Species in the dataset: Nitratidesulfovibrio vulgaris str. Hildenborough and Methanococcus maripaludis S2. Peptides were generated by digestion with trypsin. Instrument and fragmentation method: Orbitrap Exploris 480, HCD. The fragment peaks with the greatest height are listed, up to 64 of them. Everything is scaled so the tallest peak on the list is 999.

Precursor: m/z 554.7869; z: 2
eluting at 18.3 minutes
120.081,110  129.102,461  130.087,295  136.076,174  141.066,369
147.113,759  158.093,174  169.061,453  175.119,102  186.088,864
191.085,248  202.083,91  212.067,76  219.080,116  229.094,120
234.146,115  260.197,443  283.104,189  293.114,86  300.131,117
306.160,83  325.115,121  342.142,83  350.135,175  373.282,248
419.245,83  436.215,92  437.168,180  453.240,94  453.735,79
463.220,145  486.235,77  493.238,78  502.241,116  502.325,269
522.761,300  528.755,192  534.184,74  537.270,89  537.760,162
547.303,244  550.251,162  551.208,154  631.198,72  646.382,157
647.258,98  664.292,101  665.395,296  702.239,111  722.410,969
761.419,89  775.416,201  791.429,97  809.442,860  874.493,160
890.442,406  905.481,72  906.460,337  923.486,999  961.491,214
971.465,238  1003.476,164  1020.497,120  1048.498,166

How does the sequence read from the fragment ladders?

For the precursor at m/z 554.7869 in charge state 2+, the neutral mass is 1107.559 Da.

Stepping through the y ions from the C-terminus, beginning from water plus a proton (19.018):
y1 147.113: +128.095 = K
y2 260.197: +113.084 = L/I
y3 373.282: +113.085 = L/I
y4 502.325: +129.043 = E
y5 665.395: +163.070 = Y
y6 722.410: +57.015 = G
y7 809.442: +87.032 = S
y8 923.486: +114.044 = N
From the last y ion up to MH+: 185.08 = a gap (could be A + N, or G + Q, in either order)

The b-ion series, read from the N-terminus, with a start of 1.007 (one proton):
b2 186.088: +185.081 = a gap (could be A + N, or G + Q, in either order)
b3 300.131: +114.043 = N

Combined: <185.081>NSGYELLK. These steps give only the mass of each gap. Any L could be I.

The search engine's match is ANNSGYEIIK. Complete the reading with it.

- AN: calculated 185.080, observed 185.081
Total: 1107.556 Da calculated, 1107.559 Da from the precursor.

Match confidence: 99%
Ions assigned: y1-H2O = 129.102; y1-NH3 = 130.087; immonium Y = 136.076; y1 = 147.113; a2 = 158.093; b2-NH3 = 169.061; b2 = 186.088; internal-NS = 202.083; internal-NN = 229.094; y2 = 260.197; b3-NH3 = 283.104; internal-YE = 293.114; b3 = 300.131; internal-GYE = 350.135; y3 = 373.282; internal-SGYE = 437.168; y8-H2O++ = 453.240; y8-NH3++ = 453.735; internal-GYEI = 463.220; y4 = 502.325; y5 = 665.395; y6 = 722.410; y7-H2O = 791.429; y7 = 809.442; y8-H2O = 905.481; y8-NH3 = 906.460; y8 = 923.486; y9-NH3 = 1020.497
Likely also present: M[Oxidation]ADEVQIMR, 2+, precursor 554.76. Ions: y1 = 175.119; b2 = 219.080; y2 = 306.160; y3 = 419.245; y4 = 547.303; y6 = 775.416; y7 = 890.442